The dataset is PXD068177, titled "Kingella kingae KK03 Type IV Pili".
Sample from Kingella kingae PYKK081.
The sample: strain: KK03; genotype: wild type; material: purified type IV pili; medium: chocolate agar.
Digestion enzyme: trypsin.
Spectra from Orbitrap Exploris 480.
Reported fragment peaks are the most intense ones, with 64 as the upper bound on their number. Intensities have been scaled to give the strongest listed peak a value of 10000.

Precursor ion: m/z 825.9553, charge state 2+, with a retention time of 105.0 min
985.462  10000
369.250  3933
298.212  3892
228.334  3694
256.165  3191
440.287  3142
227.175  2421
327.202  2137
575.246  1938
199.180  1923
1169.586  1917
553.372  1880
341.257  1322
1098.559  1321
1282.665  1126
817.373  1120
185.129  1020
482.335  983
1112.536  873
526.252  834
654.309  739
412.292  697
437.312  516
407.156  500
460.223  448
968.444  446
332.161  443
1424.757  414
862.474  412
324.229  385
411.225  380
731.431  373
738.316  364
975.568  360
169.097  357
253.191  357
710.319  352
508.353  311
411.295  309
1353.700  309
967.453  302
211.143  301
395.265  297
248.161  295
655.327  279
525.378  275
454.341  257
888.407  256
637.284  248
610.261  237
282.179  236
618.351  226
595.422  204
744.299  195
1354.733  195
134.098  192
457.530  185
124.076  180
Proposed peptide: ILAAIALPAYQDYTK, 99%
Mods: none | Mass error: -4.1 ppm | Explained intensity: 75% | Backbone bonds with an ion: 12 of 14 | Specificity: one end was not made by the enzyme | Order not fixed by the main ion series: T14-K15
Matched peaks:
985.462  10000 <y8>
369.250  3933 <b4>
298.212  3892 <b3>
228.334  3694 <?>
256.165  3191 <LAA internal>
440.287  3142 <?>
227.175  2421 <b2>
327.202  2137 <AAIA internal>
575.246  1938 <PAYQD internal>
199.180  1923 <a2>
1169.586  1917 <y10>
553.372  1880 <b6>
341.257  1322 <a4>
1098.559  1321 <?>
1282.665  1126 <y11>
817.373  1120 <y6>
185.129  1020 <LA internal>
482.335  983 <b5>
1112.536  873 <?>
526.252  834 <y4>
654.309  739 <y5>
412.292  697 <?>
437.312  516 <?>
407.156  500 <YQD internal>
460.223  448 <PAYQ internal>
968.444  446 <y8-NH3>
332.161  443 <PAY internal>
1424.757  414 <y13>
862.474  412 <?>
324.229  385 <?>
411.225  380 <y3>
731.431  373 <?>
738.316  364 <?>
975.568  360 <?>
169.097  357 <PA internal>
253.191  357 <?>
710.319  352 <?>
508.353  311 <?>
411.295  309 <?>
1353.700  309 <y12>
967.453  302 <y8-H2O>
211.143  301 <LP internal>
395.265  297 <IALP internal>
248.161  295 <y2>
655.327  279 <?>
525.378  275 <a6>
454.341  257 <a5>
888.407  256 <y7>
637.284  248 <y5-NH3>
610.261  237 <?>
282.179  236 <ALP internal>
618.351  226 <?>
595.422  204 <?>
744.299  195 <?>
1354.733  195 <?>
134.098  192 <?>
457.530  185 <?>
124.076  180 <?>